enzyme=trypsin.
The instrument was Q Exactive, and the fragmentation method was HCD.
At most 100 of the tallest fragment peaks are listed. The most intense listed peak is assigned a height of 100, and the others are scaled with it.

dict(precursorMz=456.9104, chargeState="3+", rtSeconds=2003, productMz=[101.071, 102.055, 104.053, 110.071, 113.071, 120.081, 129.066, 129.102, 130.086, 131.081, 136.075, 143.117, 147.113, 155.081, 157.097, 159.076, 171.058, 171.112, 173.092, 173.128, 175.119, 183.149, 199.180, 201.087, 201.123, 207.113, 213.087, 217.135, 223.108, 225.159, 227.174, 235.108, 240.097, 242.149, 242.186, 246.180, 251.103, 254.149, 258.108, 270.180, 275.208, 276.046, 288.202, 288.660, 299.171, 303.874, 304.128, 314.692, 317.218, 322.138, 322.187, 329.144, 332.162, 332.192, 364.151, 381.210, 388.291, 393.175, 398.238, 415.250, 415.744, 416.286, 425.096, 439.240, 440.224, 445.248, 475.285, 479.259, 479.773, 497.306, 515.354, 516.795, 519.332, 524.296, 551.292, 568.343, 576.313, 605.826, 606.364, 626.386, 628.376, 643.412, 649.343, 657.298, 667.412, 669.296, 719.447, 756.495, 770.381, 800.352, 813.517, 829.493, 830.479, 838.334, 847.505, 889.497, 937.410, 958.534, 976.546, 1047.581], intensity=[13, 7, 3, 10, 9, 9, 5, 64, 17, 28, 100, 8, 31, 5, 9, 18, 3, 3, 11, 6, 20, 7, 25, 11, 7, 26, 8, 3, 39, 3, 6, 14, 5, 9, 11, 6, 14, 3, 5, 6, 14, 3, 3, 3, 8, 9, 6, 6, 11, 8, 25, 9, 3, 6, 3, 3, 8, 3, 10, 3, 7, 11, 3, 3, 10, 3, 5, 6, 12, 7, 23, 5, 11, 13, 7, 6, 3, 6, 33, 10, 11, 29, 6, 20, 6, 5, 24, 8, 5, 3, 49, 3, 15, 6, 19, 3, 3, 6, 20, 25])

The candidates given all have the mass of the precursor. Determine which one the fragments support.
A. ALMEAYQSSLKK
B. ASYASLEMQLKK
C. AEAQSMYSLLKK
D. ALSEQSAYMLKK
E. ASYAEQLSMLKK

Candidate E.

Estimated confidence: 99%
Matched peaks:
ion	m/z
immonium Q	101.071
immonium E	102.055
immonium M	104.053
y1-H2O	129.102
y1-NH3	130.086
a2	131.081
immonium Y	136.075
y1	147.113
b2	159.076
y2	275.208
b3-H2O	304.128
b3	322.138
internal-AEQ	329.144
internal-LSM	332.162
internal-YAE	364.151
y3	388.291
b4	393.175
y7-H2O++	415.250
y7-NH3++	415.744
internal-LSML	445.248
y8-H2O++	479.773
y4	519.332
y9++	524.296
y10++	605.826
y5	606.364
y11++	649.343
y6	719.447
y7-H2O	829.493
y7-NH3	830.479
y7	847.505
y8-H2O	958.534
y8	976.546
y9	1047.581
Further peaks fit a co-eluting peptide: VGLQVVAVK (2+), giving b2 157.097, y2 246.180, b3 270.180, y3 317.218, b4 398.238, y4 416.286, b5 497.306, y5 515.354, y6 643.412, b7 667.412, y7 756.495, y8 813.517